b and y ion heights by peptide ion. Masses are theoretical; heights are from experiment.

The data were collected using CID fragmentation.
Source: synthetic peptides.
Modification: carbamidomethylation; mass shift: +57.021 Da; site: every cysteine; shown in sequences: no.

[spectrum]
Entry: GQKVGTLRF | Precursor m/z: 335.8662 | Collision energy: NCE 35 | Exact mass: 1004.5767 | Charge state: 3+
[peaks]
1) Masse 410.756 Int. 100 "y7++"
2) Masse 186.087 Int. 19 "b2+"
3) Masse 435.271 Int. 15 "y3+"
4) Masse 268.663 Int. 10 "y4++"
5) Masse 322.187 Int. 6 "y2+"
6) Masse 286.164 Int. 6 "b6++"
7) Masse 166.086 Int. 6 "y1+"
8) Masse 420.756 Int. 5 "b8++"
9) Masse 593.341 Int. 4 "y5+"
10) Masse 297.174 Int. 3 "y5++"
11) Masse 218.139 Int. 3 "y3++"
12) Masse 536.319 Int. 3 "y4+"
13) Masse 413.251 Int. 3 "b4+"
14) Masse 470.272 Int. 2 "b5+"
15) Masse 346.708 Int. 2 "y6++"
16) Masse 314.182 Int. 2 "b3+"
17) Masse 474.785 Int. 1 "y8++"
18) Masse 571.320 Int. 1 "b6+"
19) Masse 692.409 Int. 1 "y6+"
20) Masse 207.129 Int. 1 "b4++"
21) Masse 235.640 Int. 1 "b5++"
22) Masse 342.706 Int. 1 "b7++"

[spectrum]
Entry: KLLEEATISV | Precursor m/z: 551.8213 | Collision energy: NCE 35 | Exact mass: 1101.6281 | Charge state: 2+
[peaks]
1) Masse 898.524 Int. 100 "b8+"
2) Masse 493.282 Int. 58 "b9++"
3) Masse 205.118 Int. 41 "y2+"
4) Masse 484.313 Int. 30 "b4+"
5) Masse 985.556 Int. 21 "b9+"
6) Masse 785.440 Int. 16 "b7+"
7) Masse 684.393 Int. 12 "b6+"
8) Masse 613.356 Int. 10 "b5+"
9) Masse 419.250 Int. 8 "y4+"
10) Masse 318.202 Int. 7 "y3+"
11) Masse 490.287 Int. 6 "y5+"
12) Masse 449.766 Int. 6 "b8++"
13) Masse 619.330 Int. 5 "y6+"
14) Masse 355.270 Int. 4 "b3+"
15) Masse 748.372 Int. 4 "y7+"
16) Masse 861.456 Int. 1 "y8+"
17) Masse 242.186 Int. 1 "b2+"
18) Masse 974.540 Int. 1 "y9+"

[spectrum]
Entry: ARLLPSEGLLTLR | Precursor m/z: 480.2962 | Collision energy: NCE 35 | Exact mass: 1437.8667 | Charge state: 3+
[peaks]
1) Masse 469.277 Int. 100 "b9++"
2) Masse 502.335 Int. 90 "y4+"
3) Masse 389.251 Int. 66 "y3+"
4) Masse 525.819 Int. 55 "b10++"
5) Masse 384.224 Int. 20 "b7++"
6) Masse 412.735 Int. 19 "b8++"
7) Masse 576.343 Int. 17 "b11++"
8) Masse 288.203 Int. 17 "y2+"
9) Masse 672.440 Int. 15 "y6+"
10) Masse 824.462 Int. 13 "b8+"
11) Masse 937.547 Int. 10 "b9+"
12) Masse 454.314 Int. 10 "b4+"
13) Masse 336.724 Int. 10 "y6++"
14) Masse 767.441 Int. 9 "b7+"
15) Masse 615.419 Int. 8 "y5+"
16) Masse 632.885 Int. 6 "b12++"
17) Masse 251.671 Int. 5 "y4++"
18) Masse 493.287 Int. 5 "y9++"
19) Masse 308.213 Int. 4 "y5++"
20) Masse 401.245 Int. 4 "y7++"
21) Masse 638.398 Int. 4 "b6+"
22) Masse 175.119 Int. 4 "y1+"
23) Masse 319.703 Int. 3 "b6++"
24) Masse 276.187 Int. 2 "b5++"
25) Masse 228.146 Int. 1 "b2+"
26) Masse 171.118 Int. 1 "b3++"
27) Masse 551.366 Int. 1 "b5+"
28) Masse 341.230 Int. 1 "b3+"
29) Masse 684.422 Int. 1 "y12++"
30) Masse 801.483 Int. 1 "y7+"
31) Masse 888.515 Int. 1 "y8+"
32) Masse 195.129 Int. 1 "y3++"
33) Masse 1050.631 Int. 1 "b10+"
34) Masse 1151.678 Int. 1 "b11+"
35) Masse 144.605 Int. 1 "y2++"
36) Masse 549.830 Int. 1 "y10++"